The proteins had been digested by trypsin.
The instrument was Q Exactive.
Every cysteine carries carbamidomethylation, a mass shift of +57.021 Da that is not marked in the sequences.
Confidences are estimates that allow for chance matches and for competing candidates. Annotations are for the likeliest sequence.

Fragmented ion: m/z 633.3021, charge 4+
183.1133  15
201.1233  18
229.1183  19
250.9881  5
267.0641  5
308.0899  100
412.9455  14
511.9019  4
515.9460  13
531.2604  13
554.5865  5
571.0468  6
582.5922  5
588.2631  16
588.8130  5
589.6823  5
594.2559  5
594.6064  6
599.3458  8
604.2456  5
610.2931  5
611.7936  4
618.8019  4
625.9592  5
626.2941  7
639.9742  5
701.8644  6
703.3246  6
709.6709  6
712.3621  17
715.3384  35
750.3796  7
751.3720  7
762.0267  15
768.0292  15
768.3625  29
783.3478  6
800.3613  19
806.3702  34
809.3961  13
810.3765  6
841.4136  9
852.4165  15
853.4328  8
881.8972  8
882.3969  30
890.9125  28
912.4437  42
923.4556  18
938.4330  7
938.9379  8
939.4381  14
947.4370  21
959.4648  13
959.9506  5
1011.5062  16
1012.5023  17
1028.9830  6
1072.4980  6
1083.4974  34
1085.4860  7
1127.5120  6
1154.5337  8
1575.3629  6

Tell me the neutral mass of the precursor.
(m/z − 1.00728) × 4 = 2529.179 Da.

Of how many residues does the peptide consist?
A total of 22 residues.

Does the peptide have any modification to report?
The answer is no.

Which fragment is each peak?
y6	751.3720
y7 +T	852.4165
y8 +A	923.4556
y9 +C	1083.4974
y10 +A	1154.5337
y12(2+) +NH	703.3246
y14(2+) +VI	809.3961
y15(2+) +Y	890.9125
y16(2+) +H	959.4648
y16(3+)	639.9742
y18(2+) +PE	1072.4980
y18(3+)	715.3384
y20(3+) +GT	768.0292
y21(3+) +D	806.3702
b2 +LD	229.1183
y15-NH3(2+)	882.3969
b11-NH3(2+)	611.7936
b16-NH3(2+)	881.8972
a2	201.1233
PEHYV internal	626.2941
y20(3+) 13C	768.3625

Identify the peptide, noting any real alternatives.
LDGTPEHYVINHACATSENVFR
Assignment confidence: 0.99

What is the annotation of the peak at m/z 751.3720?
The peak at m/z 751.3720 comes from y6, that is, the last 6 residues (SENVFR), charge 1+.

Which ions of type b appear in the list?
b2.